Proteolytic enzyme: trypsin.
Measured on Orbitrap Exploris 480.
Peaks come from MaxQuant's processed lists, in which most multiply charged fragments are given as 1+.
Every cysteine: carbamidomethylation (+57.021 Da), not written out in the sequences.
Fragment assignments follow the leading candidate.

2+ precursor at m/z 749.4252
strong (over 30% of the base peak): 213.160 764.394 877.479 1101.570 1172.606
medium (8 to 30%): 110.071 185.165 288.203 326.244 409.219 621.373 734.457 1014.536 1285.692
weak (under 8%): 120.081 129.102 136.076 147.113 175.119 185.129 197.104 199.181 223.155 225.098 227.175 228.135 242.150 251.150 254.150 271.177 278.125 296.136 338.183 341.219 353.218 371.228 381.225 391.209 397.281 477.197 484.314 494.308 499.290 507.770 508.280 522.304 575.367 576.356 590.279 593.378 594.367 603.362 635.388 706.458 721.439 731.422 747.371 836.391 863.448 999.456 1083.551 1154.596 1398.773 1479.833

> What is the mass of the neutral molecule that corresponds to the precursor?
A neutral mass of 1496.836 Da follows from (m/z − 1.00728) × 2.

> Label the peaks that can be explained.
y1 +R (175.12), y2 +L (288.20), y6 (764.39), y7 +L (877.48), y8 +H (1014.54), y8 2+ (507.77), y9 +S (1101.57), y10 +A (1172.61), y11 +I (1285.69), y12 +L (1398.77), b2 +VL (213.16), b3 +I (326.24), b4 +A (397.28), b5 +S (484.31), b6 +H (621.37), b7 +L (734.46), y2-NH3 (271.18), y6-NH3 (747.37), y9-H2O (1083.55), y10-H2O (1154.60), b6-H2O (603.36), a2 (185.17), a6 (593.38), a7 (706.46), internal IA (185.13), internal SH-CO (197.10), internal LI-CO (199.18), internal HL-CO (223.16), internal SH (225.10), internal LI (227.18), internal HL (251.15), internal ASH-H2O (278.13), internal ASH (296.14), internal SHL (338.18), internal IASH (409.22), internal PSYE (477.20), internal PSYEL (590.28), Imm-H (110.07), Imm-Y (136.08)

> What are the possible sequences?
1. VLIASHLPSYELR: confident, 99%